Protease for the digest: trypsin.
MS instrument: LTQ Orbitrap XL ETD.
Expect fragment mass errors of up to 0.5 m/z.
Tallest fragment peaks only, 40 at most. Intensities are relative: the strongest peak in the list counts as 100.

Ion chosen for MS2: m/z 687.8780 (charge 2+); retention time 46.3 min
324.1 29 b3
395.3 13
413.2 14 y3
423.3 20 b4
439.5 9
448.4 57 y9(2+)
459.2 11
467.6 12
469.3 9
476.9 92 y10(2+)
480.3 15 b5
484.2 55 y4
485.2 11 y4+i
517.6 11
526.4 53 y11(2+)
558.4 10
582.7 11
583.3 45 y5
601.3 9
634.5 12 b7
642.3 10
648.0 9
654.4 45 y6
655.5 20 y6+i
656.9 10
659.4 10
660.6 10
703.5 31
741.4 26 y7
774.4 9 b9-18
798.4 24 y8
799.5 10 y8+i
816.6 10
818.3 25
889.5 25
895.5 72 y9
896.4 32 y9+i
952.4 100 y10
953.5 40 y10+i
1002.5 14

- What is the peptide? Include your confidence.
  [-17.0265]-QVIVGPGSAVATHR
P(correct): 0.99